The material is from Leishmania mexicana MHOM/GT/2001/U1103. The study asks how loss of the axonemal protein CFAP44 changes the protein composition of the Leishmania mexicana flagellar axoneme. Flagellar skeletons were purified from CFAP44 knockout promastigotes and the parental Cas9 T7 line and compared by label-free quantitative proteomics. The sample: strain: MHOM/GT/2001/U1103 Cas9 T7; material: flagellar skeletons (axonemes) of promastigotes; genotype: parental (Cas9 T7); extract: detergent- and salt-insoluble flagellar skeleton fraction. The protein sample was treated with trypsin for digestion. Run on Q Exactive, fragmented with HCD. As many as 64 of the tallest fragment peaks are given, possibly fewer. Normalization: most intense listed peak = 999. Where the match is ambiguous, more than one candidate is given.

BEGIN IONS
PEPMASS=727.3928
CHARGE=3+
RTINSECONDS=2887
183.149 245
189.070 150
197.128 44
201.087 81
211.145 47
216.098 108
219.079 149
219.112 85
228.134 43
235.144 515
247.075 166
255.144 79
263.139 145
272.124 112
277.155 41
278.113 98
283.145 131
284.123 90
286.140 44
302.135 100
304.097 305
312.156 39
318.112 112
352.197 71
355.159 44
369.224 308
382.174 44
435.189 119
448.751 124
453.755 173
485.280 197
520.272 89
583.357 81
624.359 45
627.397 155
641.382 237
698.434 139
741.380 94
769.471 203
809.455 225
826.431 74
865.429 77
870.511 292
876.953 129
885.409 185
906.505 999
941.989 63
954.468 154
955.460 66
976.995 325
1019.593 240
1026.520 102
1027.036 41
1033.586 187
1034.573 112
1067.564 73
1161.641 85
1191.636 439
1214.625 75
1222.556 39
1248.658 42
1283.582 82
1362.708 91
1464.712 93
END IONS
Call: KVAETAVSYFITNDRPNVR
Confidence in the match: probable
PTMs: none
Elemental formula: C96H154N28O30
Bonds covered: 7 of 18
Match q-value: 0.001
Protein: Eukaryotic peptide chain release factor subunit 1 (LMXM_27_1710, E9AZ73)
Position in protein: 206-224
Protein's organism: Leishmania mexicana
Observed mass: 2179.157 Da
Fragment assignments: {"b11-H2O": 1191.636, "y17++": 976.995, "y5": 641.382, "y4": 485.280, "y8-NH3": 954.468, "y15++": 876.953, "y18++": 1026.520, "int. AET": 302.135, "y12++": 741.380, "y12-NH3": 1464.712, "int. AET-H2O": 284.123, "y10-NH3": 1214.625, "y14++": 826.431, "y9-NH3": 1067.564, "b2-NH3": 211.145, "y5-NH3": 624.359}
Probably mixed in: GMDMAFYNSQYTAAGGRPIK (3+, m/z 726.68): b2 189.070, b3 304.097, y6 627.397, y7 698.434, y8 769.471, y9 870.511, y11 1161.641, y12 1248.658, y13 1362.708